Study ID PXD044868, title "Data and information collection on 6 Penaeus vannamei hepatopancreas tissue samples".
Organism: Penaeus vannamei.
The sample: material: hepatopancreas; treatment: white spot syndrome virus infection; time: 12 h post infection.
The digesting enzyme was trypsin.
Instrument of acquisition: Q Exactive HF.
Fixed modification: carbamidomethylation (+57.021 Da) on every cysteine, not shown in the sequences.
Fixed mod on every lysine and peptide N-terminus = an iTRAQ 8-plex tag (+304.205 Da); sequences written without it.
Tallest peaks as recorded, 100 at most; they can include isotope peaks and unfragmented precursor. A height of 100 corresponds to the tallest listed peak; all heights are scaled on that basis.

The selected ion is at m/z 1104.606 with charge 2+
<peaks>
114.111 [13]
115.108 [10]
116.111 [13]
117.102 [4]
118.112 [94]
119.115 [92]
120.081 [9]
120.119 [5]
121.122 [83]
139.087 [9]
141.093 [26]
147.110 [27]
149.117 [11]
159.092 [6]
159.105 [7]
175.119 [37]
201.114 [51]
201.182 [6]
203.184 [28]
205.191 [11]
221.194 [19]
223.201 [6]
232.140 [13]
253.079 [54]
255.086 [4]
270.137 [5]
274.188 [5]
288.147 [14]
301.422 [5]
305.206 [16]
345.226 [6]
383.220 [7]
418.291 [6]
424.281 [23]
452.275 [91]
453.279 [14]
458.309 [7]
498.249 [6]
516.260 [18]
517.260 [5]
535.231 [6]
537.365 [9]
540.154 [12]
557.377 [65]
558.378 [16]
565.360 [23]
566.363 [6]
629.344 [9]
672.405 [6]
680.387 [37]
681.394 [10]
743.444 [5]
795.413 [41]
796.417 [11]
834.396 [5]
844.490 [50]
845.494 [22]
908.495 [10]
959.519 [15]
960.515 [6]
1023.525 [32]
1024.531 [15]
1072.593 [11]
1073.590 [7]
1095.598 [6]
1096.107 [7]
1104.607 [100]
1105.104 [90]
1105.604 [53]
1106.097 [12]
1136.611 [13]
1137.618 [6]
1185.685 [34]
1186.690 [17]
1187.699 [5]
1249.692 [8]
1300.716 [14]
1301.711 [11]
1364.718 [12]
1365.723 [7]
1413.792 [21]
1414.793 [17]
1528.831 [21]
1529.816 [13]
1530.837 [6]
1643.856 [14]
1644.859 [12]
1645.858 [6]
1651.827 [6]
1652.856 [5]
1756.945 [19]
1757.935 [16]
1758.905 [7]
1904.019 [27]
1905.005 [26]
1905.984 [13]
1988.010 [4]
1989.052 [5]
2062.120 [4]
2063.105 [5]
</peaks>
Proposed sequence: FLDDLDLLDTADVLAVR
Certainty: very strong
Formula: C92[13C]7H162N23[15N]O32; Calculated mass: 2207.1992 Da; Intensity explained: 73%; Bonds covered: 16 of 16; Protein: glutamate carboxypeptidase II (C7M84_003149, A0A423TNU3); Location: 648-664
Matched peaks: y1 at 175.119; y2 at 274.188; y3 at 345.226; y4 at 458.309; y5 at 557.377; y6 at 672.405; y7 at 743.444; y8 at 844.490; y9 at 959.519; y10 at 1072.593; y11 at 1185.685; y12 at 1300.716; y13 at 1413.792; y14 at 1528.831; y15 at 1643.856; y16 at 1756.945; b1 at 452.275; b2 at 565.360; b3 at 680.387; b4 at 795.413; b5 at 908.495; b6 at 1023.525; b7 at 1136.611; b8 at 1249.692; b9 at 1364.718; b12 at 1651.827; a1 at 424.281; a2 at 537.365; prec-H2O^2+ at 1095.598; prec^2+ at 1104.607; reporter ion at 114.111; reporter ion at 115.108; reporter ion at 116.111; reporter ion at 117.102; reporter ion at 118.112; reporter ion at 119.115; reporter ion at 120.119; reporter ion at 121.122; b1 isotope at 453.279; y5 isotope at 558.378; b2 isotope at 566.363; b3 isotope at 681.394; b4 isotope at 796.417; y8 isotope at 845.494; y9 isotope at 960.515; b6 isotope at 1024.531; y10 isotope at 1073.590; prec-H2O^2+ isotope at 1096.107; prec^2+ isotope at 1105.104; prec^2+ 2nd isotope at 1105.604; prec^2+ 3rd isotope at 1106.097; b7 isotope at 1137.618; y11 isotope at 1186.690; y11 2nd isotope at 1187.699; y12 isotope at 1301.711; b9 isotope at 1365.723; y13 isotope at 1414.793; y15 isotope at 1644.859; y15 2nd isotope at 1645.858; y16 isotope at 1757.935